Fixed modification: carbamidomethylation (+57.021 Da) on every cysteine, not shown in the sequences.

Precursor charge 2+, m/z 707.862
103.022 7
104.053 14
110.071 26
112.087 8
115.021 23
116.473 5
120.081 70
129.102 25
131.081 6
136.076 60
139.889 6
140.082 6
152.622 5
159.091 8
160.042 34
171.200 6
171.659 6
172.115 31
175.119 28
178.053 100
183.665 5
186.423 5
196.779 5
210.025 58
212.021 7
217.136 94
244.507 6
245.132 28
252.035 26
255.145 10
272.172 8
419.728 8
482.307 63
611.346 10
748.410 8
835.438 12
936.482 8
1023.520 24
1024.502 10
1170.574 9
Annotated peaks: 104.053: immonium M; 110.071: immonium H; 112.087: immonium R-NH3; 120.081: immonium F; 175.119: y1; 217.136: a2; 245.132: b2; 255.145: y2-NH3; 272.172: y2; 482.307: y4; 611.346: y5; 748.410: y6; 835.438: y7; 936.482: y8; 1023.520: y9; 1170.574: y10
Peptide: MLFSTSHEPLPR (0.99)
Calculated mass: 1413.7075 Da
Explained intensity: 48%
Bonds covered: 9 of 11
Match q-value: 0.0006
Neutral mass: 1413.709 Da
Order not fixed by the main ion series: M1-L2, P9-L10

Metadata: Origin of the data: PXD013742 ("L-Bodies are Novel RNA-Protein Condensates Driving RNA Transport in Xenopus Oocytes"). The origin of the sample is Xenopus laevis. Sample details: material: oocyte lysate, cross-linked, size-exclusion void-volume fractions; time: stage II oocyte. Protein digestion was performed with trypsin. Acquisition instrument: Q Exactive.